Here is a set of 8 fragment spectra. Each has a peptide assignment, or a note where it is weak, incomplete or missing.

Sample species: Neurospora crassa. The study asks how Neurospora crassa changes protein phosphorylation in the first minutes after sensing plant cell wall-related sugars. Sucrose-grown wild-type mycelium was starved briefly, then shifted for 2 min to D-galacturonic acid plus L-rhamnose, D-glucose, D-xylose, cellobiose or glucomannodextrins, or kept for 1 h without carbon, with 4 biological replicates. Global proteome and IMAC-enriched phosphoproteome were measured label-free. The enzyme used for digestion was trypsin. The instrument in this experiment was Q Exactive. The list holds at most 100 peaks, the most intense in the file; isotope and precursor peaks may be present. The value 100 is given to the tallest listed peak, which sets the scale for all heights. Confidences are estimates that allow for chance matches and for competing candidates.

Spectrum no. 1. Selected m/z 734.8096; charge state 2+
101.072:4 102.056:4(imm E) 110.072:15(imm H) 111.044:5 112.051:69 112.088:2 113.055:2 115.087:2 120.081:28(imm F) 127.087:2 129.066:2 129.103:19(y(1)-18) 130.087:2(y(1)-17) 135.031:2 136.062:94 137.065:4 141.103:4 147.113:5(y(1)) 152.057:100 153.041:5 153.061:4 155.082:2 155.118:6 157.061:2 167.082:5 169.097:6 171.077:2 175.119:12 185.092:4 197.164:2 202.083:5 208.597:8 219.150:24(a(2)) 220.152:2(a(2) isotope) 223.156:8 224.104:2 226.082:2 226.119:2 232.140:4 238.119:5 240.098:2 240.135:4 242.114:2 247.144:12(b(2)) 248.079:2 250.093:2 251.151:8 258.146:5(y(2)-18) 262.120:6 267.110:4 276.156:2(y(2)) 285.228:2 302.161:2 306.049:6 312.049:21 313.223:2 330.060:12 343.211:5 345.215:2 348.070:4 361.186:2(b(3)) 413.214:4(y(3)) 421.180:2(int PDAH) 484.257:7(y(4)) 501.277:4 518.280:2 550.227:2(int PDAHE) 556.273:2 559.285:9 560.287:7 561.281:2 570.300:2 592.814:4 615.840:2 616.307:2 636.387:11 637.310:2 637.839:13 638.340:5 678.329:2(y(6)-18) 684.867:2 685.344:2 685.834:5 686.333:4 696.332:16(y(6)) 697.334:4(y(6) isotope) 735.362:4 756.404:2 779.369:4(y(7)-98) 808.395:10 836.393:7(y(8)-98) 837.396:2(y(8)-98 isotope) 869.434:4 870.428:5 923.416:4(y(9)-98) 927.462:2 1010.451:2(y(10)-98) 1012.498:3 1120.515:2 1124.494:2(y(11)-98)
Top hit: VFNSSGT[Phospho]PDAHEK
Posterior probability: 85%
Runners-up: VFNSS[Phospho]GTPDAHEK (10%)
Localization is not certain.
Formula: C59H90N17O25P
Precursor mass error: +1.0 ppm
Source protein: DUF7624 domain-containing protein (NCU02606, V5IRH4)

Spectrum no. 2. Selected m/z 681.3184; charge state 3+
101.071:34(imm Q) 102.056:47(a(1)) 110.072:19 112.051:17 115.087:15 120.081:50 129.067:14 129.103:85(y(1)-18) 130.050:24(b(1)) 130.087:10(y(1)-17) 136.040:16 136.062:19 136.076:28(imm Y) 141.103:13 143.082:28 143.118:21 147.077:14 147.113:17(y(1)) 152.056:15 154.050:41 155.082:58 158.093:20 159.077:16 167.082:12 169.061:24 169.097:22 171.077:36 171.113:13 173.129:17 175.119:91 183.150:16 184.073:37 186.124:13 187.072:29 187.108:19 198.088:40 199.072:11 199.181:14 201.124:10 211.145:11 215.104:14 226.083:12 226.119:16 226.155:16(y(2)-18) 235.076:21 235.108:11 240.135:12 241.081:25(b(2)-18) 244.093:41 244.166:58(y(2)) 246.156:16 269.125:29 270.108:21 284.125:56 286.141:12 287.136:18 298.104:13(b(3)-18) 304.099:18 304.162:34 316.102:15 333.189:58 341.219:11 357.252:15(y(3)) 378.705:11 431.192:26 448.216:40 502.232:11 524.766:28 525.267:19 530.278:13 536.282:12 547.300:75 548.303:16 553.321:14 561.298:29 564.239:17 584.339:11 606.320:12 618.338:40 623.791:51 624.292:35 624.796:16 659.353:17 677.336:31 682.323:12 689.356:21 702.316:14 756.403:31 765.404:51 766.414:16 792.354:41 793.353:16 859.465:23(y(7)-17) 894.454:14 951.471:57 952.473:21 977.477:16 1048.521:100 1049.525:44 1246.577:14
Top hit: [Acetyl]-SEGEVDVAAVS[Phospho]QYEVLPK
Posterior probability: 25%
Runners-up: [Acetyl]-S[Phospho]EGEVDVAAVSQYEVLPK (20%); [Acetyl]-SEGEVDVAAVSQY[Phospho]EVLPK (15%)
Localization is not certain.

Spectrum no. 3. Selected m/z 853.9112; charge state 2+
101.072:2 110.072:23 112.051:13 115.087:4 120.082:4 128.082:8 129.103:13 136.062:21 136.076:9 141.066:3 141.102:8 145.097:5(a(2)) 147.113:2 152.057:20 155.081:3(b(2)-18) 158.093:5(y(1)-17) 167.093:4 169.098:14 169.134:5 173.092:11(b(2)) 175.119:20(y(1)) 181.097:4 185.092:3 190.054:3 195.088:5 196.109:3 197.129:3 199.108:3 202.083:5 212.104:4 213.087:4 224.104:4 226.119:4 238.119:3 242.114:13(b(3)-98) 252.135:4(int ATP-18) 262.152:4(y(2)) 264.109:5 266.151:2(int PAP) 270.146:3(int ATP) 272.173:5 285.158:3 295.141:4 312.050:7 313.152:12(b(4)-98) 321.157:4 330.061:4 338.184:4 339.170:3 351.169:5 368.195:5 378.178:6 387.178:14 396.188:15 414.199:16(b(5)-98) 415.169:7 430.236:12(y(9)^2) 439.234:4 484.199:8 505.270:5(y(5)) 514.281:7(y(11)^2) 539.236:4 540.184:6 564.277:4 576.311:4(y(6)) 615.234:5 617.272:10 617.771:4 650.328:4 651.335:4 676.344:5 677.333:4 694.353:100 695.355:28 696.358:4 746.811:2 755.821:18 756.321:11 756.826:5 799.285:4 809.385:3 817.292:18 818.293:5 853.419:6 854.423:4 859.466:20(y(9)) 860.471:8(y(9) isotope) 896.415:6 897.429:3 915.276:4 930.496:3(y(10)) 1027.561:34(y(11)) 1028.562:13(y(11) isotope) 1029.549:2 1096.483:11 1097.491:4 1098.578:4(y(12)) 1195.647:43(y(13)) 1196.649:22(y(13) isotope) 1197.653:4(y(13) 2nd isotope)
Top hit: TAS[Phospho]ATPAPAPSVAGSVSR
Posterior probability: 75%
Runners-up: TASAT[Phospho]PAPAPSVAGSVSR (15%); T[Phospho]ASATPAPAPSVAGSVSR (5%)
Localization is not certain.
Source protein: Uncharacterized protein (NCU09846, Q7S0G6)

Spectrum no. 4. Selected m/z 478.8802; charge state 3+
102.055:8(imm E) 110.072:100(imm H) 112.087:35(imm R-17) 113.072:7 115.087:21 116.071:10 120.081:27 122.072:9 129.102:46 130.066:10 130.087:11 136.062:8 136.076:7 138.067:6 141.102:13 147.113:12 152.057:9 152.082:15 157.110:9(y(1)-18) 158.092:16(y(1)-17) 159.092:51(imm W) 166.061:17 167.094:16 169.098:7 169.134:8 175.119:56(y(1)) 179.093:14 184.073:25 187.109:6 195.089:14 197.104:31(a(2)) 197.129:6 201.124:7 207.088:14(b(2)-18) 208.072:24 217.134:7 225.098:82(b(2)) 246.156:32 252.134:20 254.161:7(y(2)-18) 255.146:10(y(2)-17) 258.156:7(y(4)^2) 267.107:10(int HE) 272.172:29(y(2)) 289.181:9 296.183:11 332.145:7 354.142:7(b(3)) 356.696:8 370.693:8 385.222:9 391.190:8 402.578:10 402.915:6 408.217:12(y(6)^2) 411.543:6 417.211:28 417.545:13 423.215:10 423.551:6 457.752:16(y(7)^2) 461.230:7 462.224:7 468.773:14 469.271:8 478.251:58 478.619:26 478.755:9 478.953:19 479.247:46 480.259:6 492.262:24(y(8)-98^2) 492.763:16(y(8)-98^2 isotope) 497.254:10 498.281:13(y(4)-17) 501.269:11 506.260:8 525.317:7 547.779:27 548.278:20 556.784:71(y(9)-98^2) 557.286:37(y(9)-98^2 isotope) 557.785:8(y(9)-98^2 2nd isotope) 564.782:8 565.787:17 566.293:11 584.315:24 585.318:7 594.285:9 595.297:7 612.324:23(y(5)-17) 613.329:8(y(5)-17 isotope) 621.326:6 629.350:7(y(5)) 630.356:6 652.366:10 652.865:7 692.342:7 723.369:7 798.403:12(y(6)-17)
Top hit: SHES[Phospho]VWNSRPR
Posterior probability: 99%
Runners-up: none in contention
Formula: C57H88N21O21P
Precursor mass error: -0.9 ppm
Source protein: Small ribosomal subunit protein uS14 (rps-29, Q9C2P2)

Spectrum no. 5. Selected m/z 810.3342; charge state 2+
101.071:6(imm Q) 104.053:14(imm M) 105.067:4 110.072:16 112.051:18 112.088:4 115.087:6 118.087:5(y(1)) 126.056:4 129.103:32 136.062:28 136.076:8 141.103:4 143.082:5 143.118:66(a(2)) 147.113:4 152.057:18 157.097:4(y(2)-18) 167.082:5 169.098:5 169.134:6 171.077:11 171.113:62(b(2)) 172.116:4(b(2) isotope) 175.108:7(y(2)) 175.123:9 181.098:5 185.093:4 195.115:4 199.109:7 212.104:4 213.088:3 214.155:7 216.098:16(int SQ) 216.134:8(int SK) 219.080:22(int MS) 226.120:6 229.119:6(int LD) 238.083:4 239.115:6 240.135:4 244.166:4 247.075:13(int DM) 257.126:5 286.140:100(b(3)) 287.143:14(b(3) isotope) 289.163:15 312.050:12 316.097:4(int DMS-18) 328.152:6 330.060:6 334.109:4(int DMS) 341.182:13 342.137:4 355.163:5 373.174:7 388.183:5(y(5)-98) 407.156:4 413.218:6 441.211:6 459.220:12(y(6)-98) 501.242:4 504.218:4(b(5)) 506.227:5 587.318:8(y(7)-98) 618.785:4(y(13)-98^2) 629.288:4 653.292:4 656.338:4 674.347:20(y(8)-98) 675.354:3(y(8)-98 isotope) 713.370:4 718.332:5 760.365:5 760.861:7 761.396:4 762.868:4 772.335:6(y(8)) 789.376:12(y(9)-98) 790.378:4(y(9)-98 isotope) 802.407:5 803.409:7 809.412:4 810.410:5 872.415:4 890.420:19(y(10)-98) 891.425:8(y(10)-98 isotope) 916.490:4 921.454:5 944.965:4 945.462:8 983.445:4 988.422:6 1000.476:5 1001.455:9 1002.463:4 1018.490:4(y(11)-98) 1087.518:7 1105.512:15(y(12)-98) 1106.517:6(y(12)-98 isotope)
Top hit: GLDMSQTDSKAS[Phospho]GSGV
Posterior probability: 65%
Runners-up: GLDMSQTDSKASGS[Phospho]GV (30%)
Localization is not certain.
Source protein: MFS alpha-glucoside transporter (NCU08858, Q7S7L9)

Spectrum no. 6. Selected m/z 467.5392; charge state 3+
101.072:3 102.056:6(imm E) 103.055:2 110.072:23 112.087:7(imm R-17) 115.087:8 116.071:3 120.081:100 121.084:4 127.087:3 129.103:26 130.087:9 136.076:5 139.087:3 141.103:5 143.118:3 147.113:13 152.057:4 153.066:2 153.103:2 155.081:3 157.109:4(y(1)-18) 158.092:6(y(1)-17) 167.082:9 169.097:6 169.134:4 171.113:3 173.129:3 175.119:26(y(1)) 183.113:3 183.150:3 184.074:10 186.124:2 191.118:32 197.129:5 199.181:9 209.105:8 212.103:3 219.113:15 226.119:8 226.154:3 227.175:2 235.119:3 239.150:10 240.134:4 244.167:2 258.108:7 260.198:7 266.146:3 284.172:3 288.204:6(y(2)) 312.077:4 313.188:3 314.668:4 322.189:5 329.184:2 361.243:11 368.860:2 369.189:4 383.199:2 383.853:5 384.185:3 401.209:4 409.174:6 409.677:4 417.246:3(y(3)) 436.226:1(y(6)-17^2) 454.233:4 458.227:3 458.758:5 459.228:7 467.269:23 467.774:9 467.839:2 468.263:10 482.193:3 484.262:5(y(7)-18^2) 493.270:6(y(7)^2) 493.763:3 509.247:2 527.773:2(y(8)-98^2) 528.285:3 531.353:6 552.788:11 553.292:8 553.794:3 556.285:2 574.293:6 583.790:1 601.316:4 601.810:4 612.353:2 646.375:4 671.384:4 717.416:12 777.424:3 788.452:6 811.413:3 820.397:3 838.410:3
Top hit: M[Oxidation]TS[Phospho]PERWEIR
Posterior probability: 85%
Runners-up: M[Oxidation]T[Phospho]SPERWEIR (5%)
Localization is not certain.
Formula: C56H90N17O21PS
Precursor mass error: +0.2 ppm
Source protein: RNA helicase (NCU06318, Q7SAB3)

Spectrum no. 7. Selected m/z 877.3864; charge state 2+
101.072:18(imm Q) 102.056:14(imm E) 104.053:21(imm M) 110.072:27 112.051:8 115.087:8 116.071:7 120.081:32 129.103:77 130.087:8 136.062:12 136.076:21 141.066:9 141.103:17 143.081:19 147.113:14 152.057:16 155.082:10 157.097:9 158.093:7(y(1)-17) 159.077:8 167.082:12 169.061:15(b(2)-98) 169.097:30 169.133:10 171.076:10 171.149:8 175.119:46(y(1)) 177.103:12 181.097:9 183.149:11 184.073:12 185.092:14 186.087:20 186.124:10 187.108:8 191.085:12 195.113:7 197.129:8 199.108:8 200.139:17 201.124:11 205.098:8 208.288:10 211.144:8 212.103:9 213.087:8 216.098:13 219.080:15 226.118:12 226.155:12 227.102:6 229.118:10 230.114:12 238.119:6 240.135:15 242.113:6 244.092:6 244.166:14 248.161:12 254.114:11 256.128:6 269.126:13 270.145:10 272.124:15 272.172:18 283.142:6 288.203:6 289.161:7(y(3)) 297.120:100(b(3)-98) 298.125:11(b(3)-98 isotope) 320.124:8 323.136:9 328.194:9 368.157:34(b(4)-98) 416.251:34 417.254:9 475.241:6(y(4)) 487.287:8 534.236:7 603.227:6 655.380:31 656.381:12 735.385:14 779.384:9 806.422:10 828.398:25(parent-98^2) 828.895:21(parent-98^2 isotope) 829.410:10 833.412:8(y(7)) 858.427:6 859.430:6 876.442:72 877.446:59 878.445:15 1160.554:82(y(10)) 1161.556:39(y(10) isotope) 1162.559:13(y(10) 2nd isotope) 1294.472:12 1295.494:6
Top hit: [Acetyl]-S[Phospho]GQAKPTENMLWGGR
Posterior probability: 99%
Runners-up: none in contention
Formula: C71H113N22O26PS
Precursor mass error: -4.1 ppm
Source protein: argininosuccinate lyase (arg-10, Q7S4I8)

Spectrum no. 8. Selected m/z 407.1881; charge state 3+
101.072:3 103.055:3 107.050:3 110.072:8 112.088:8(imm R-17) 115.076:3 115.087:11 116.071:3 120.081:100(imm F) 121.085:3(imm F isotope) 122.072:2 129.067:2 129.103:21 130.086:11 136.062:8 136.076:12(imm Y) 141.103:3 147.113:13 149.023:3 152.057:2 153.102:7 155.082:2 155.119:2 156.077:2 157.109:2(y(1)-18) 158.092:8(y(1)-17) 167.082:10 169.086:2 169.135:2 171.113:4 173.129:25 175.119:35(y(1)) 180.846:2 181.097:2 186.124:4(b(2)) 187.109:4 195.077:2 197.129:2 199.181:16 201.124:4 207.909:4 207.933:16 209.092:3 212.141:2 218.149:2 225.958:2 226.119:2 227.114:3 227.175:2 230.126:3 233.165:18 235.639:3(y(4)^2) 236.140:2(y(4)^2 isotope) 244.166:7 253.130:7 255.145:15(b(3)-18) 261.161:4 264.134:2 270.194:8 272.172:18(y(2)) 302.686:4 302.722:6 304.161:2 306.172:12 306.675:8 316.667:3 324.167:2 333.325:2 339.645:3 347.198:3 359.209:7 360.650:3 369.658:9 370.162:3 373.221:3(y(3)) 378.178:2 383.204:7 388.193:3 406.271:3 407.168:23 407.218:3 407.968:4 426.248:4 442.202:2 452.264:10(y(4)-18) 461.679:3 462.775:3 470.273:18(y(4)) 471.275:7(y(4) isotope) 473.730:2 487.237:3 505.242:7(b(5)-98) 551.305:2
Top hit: KGSYS[Phospho]FPTPR
Posterior probability: 70%
Runners-up: KGS[Phospho]YSFPTPR (25%)
Localization is not certain.
Source protein: Helicase-like protein (NCU09097, Q7SFQ3)